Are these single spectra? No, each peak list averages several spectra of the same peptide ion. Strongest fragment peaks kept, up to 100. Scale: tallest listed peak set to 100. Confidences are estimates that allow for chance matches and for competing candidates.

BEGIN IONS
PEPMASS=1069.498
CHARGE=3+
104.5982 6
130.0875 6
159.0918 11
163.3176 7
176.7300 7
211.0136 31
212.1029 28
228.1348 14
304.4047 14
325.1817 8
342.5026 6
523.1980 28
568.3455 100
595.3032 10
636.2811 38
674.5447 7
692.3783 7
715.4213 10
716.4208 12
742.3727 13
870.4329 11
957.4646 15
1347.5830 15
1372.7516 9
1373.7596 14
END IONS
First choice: INLPGM[+15.9949]QFGLIWDGDSVETC[+57.0215]SGAFGDYLK
Estimated probability: 60%
Other candidates: something unlisted (confidence 40%)
Peak annotations:
y1-NH3: 130.0875
imm W: 159.0918
b2: 228.1348
internal NLP: 325.1817
y5: 595.3032
y6: 742.3727
y8: 870.4329
y9: 957.4646
y12: 1347.5830

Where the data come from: The analysed material came from Escherichia coli. Precursor fragmentation: HCD.